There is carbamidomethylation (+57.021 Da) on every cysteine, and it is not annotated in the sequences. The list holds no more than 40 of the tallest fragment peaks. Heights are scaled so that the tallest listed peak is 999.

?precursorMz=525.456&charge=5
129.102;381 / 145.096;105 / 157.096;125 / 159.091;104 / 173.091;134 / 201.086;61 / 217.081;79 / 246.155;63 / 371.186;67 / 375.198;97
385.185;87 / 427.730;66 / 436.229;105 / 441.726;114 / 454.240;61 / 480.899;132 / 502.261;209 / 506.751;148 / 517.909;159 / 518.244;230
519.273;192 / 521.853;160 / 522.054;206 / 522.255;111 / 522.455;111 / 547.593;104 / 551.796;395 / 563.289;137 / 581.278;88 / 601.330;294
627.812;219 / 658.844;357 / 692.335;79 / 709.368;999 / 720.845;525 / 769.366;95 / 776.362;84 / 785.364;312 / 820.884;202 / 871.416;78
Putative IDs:
1. STKHWELTAEGEEIAREGSHEAR	99%
PTMs: none; Calculated monoisotopic mass: 2622.2423 Da; Matched intensity: 51%; From protein: Phenylalanine--tRNA ligase alpha subunit (FARSA, Q9Y285); Location: 57-79; Species: Homo sapiens; Neutral mass: 2622.244 Da
Assignments:
145.096	int TA-CO
159.091	immonium W
173.091	int TA
201.086	int AE
246.155	y2
375.198	y3
385.185	b6++
436.229	b4-H2O
441.726	b7++
454.240	b4
480.899	y13+++
506.751	y9++
521.853	prec-H2O^5
522.054	prec-NH3^5
522.255	prec-NH3^5 iso1
522.455	prec-NH3^5 iso2
547.593	y15+++
563.289	y10++
581.278	y16+++
627.812	y11++
692.335	y12++
720.845	y13++
769.366	b6
776.362	y14-H2O++
785.364	y7
820.884	y15++
871.416	y16++

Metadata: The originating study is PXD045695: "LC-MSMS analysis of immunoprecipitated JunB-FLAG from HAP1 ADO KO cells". The origin of the sample is Homo sapiens. The study asks whether N-terminal cysteine proteins are acetylated by NatA or oxidised by the oxygen-sensing enzyme ADO. Here, FLAG-tagged JunB was immunoprecipitated from ADO knockout HAP1 cells treated with control siRNA or siRNA against NAA10 or NAA20, with two biological replicates each. The JunB N-terminal acetylation status was then determined by LC-MS/MS. Sample conditions: strain: HAP1; material: cells; genotype: ADO knockout, transfected with JUNB-FLAG plasmid; health: chronic myelogenous leukemia derived cell line; treatment: non-targeting control siRNA; dose: 25 nM siRNA; medium: IMDM; extract: JUNB-FLAG immunoprecipitation (Flag-Trap), Arg-C digest. Recorded with HCD fragmentation (instrument: Orbitrap Eclipse).